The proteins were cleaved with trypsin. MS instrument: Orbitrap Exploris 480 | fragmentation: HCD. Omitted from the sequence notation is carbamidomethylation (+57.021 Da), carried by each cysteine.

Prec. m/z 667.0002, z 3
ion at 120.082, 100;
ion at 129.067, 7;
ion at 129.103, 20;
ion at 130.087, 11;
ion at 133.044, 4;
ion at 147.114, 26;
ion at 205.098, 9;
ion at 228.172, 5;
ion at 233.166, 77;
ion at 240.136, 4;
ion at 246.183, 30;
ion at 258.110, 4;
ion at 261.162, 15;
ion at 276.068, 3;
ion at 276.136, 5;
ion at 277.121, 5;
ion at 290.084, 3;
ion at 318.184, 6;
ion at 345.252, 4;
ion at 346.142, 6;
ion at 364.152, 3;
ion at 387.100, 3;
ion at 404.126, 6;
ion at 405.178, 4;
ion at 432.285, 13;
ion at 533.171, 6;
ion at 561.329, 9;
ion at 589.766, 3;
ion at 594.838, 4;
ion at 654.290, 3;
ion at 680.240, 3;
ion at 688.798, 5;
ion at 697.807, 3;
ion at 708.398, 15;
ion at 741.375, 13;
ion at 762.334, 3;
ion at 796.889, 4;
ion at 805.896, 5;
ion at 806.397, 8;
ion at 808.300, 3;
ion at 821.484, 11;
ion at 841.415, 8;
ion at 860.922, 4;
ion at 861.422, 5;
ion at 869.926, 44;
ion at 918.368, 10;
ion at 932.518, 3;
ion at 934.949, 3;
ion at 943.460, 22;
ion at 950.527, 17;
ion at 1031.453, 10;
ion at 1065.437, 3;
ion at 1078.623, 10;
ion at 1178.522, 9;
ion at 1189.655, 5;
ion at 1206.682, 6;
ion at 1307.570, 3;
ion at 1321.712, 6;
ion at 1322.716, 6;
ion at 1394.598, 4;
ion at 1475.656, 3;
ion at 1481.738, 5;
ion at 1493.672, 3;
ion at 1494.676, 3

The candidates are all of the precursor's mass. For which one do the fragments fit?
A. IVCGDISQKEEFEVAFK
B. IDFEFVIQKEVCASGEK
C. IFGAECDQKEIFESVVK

C

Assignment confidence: very high, 99%
Identified fragments: 120.08 -> immonium F | 129.07 -> internal-GA | 129.10 -> y1-H2O | 130.09 -> y1-NH3 | 133.04 -> immonium C(cam) | 147.11 -> y1 | 205.10 -> internal-FG | 228.17 -> y2-H2O | 233.17 -> a2 | 246.18 -> y2 | 258.11 -> internal-GAE | 261.16 -> b2 | 276.07 -> internal-CD | 276.14 -> internal-FGA | 277.12 -> internal-FE | 290.08 -> internal-EC | 318.18 -> b3 | 345.25 -> y3 | 346.14 -> internal-FES-H2O | 364.15 -> internal-FES | 404.13 -> internal-CDQ | 405.18 -> internal-FGAE | 432.29 -> y4 | 533.17 -> internal-ECDQ | 561.33 -> y5 | 589.77 -> b10++ | 594.84 -> y10-H2O++ | 708.40 -> y6 | 741.38 -> y12++ | 796.89 -> y13-H2O++ | 805.90 -> y13++ | 806.40 -> y13++ M+1 | 821.48 -> y7 | 841.42 -> y14++ | 860.92 -> y15-H2O++ | 861.42 -> y15-H2O++ M+1 | 869.93 -> y15++ | 932.52 -> y8-H2O | 934.95 -> y16-NH3++ | 943.46 -> y16++ | 950.53 -> y8 | 1078.62 -> y9 | 1178.52 -> b10 | 1189.66 -> y10-NH3 | 1206.68 -> y10 | 1321.71 -> y11 | 1322.72 -> y11 M+1 | 1481.74 -> y12